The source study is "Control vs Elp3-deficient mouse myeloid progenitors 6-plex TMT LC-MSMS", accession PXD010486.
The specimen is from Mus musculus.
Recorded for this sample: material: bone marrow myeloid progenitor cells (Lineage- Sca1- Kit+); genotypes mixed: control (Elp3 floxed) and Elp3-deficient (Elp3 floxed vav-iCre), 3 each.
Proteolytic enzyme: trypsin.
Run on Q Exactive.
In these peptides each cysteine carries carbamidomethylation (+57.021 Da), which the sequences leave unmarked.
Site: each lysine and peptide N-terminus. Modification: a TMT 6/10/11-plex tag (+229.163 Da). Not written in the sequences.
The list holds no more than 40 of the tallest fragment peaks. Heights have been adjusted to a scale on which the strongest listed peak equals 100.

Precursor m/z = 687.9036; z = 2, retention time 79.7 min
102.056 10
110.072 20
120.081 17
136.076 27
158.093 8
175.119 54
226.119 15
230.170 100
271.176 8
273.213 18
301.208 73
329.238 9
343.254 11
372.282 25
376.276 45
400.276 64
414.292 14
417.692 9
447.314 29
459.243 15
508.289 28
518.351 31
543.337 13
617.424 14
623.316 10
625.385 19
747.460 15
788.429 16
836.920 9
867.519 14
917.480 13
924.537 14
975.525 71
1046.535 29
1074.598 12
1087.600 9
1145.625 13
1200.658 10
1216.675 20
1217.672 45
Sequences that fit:
1) AVPQLQ(deam)GYLR (98%)
Taxon: Mus musculus
Observed mass: 1373.793 Da
Residues whose order the peaks leave open: P3-Q4, L5-Q6
What each peak is:
  175.119 y1
  508.289 y4
  975.525 y8
  1074.598 y9
  301.208 b1
  400.276 b2
  625.385 b4
  867.519 b6
  924.537 b7
  1087.600 b8
  158.093 y1-NH3
  271.176 y2-NH3
  273.213 a1
  372.282 a2
  226.119 internal-PQ
  136.076 imm(Y)
  230.170 cleaved tag